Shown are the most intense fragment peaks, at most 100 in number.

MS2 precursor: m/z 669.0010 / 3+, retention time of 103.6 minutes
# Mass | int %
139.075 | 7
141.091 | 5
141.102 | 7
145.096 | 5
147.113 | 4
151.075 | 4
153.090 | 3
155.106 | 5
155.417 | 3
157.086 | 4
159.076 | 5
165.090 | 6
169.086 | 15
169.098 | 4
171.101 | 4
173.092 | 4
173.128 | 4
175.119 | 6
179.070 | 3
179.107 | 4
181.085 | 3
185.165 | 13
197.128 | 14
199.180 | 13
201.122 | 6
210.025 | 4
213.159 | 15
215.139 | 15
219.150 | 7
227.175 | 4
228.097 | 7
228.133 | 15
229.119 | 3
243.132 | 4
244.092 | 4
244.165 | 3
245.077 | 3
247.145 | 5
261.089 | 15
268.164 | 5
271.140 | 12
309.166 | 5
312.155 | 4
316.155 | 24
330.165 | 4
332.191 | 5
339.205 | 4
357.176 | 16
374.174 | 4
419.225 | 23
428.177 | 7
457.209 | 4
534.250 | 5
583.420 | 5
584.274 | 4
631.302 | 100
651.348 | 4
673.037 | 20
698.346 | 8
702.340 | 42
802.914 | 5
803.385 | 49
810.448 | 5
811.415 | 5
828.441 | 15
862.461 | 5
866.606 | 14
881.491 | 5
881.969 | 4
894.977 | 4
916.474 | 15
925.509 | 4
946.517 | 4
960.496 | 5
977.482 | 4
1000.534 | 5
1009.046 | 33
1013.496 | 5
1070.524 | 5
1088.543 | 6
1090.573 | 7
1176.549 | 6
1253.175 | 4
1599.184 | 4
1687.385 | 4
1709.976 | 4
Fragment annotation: 147.113 [y1 +K]; 332.191 [y3 +QG]; 419.225 [y4 +S]; 534.250 [y5 +D]; 631.302 [y6 +P]; 316.155 [y6^2]; 702.340 [y7 +A]; 803.385 [y8 +T]; 916.474 [y9 +I]; 1176.549 [y11 +ME]; 159.076 [b2 +GT]; 828.441 [b8]; 1088.543 [b10 +ME]; 228.097 [b3-H2O]; 584.274 [b6-H2O]; 811.415 [b8-NH3]; 1070.524 [b10-H2O]; 141.102 [AP-CO internal]; 145.096 [TA-CO internal]; 169.098 [AP internal]; 173.092 [TA internal]; 173.128 [SL-CO internal]; 197.128 [IT-H2O internal]; 199.180 [LI-CO internal]; 201.122 [SL internal]; 215.139 [IT internal]; 227.175 [LI internal]; 228.133 [NL internal]; 243.132 [LE internal]; 244.092 [EN internal]; 261.089 [ME internal]; 312.155 [SLE-H2O internal]; 330.165 [SLE internal]; 357.176 [LEN internal]; 374.174 [IME internal]; 428.177 [PDSQ internal]
Shortlist:
1. GTSLENLIMEITAPDSQGK picked at isotope +1 - 90%
PTMs: none
Share of listed intensity explained: 60%
Taxon: Homo sapiens

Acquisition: Species sampled: Homo sapiens. Conditions of this sample: material: lung tissue; clinical group: adjacent non-malignant lung tissue; method: nanoLC-MS/MS, Q Exactive Plus, data-dependent, label-free. Enzymatic digestion was performed using trypsin. Method used for fragmentation: HCD.